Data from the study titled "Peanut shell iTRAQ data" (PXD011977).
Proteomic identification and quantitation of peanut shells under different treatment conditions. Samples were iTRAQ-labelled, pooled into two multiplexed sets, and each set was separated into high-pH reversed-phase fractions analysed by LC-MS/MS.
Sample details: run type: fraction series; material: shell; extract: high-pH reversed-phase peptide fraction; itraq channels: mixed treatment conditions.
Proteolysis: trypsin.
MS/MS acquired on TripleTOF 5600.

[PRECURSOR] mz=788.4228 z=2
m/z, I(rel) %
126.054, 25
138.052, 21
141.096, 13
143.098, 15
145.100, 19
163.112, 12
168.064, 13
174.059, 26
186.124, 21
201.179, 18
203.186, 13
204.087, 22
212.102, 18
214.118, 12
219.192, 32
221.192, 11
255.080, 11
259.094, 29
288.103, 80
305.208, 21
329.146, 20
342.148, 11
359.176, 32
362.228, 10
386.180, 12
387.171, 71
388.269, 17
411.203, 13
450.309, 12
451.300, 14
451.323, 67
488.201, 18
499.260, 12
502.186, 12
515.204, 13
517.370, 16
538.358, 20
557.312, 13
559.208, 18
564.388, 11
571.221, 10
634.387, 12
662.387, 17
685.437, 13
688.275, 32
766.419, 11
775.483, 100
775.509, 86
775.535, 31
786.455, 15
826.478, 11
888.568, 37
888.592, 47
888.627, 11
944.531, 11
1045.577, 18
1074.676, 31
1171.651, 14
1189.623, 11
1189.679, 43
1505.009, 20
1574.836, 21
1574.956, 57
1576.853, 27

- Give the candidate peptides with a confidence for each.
  [+42.0106]-MNVDGELPNIK[+304.2054] (firm, 99%)

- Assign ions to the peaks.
  b1+	174.06
b2+	288.10
int. NVD	329.15
a3+	359.18
b3+	387.17
y1+	451.32
b5+	559.21
b6+	688.28
y4+	775.51
y5+	888.59
y8-H2O+	1171.65
y8+	1189.68

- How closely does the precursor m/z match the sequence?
  The deviation from the calculated m/z of 788.4213 is +1.9 ppm.

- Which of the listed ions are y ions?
  y1, y4, y5 and y8.

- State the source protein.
  Signal recognition particle 19 kDa protein (Ahy_B01g056470, A0A445AYY7), residues 1 to 11; number of other genes with the same peptide: 3.